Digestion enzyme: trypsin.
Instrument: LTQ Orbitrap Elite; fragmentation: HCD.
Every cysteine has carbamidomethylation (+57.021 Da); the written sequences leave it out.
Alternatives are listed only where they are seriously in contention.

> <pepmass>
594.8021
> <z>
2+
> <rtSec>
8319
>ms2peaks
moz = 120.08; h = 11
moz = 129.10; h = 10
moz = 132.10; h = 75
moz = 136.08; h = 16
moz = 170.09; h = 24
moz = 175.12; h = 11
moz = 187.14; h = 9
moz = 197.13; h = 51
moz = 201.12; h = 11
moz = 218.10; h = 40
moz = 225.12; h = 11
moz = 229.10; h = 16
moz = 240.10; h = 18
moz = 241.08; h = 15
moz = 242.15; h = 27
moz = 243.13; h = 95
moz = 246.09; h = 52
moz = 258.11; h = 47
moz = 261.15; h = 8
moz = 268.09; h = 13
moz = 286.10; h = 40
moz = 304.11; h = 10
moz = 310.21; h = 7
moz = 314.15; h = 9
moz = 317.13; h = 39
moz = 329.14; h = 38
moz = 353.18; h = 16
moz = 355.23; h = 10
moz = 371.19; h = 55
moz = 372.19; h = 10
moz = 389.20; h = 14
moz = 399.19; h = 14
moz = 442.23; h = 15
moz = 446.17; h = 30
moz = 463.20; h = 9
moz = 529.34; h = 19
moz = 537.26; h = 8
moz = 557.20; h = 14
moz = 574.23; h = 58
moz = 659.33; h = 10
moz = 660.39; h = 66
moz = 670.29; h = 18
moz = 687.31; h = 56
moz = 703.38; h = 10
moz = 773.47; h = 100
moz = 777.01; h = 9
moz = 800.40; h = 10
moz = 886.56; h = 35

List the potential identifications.
NMAEQIIQEI
Confidence in the match: 0.99

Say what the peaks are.
y1 132.10, a2 218.10, int EQ-H2O 240.10, int QI 242.15, y2-H2O 243.13, b2 246.09, int EQ 258.11, y2 261.15, b3 317.13, int AEQ 329.14, y3-H2O 371.19, y3 389.20, b4 446.17, b5-NH3 557.20, b5 574.23, b6-NH3 670.29, b6 687.31, b7 800.40

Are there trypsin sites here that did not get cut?
It has none.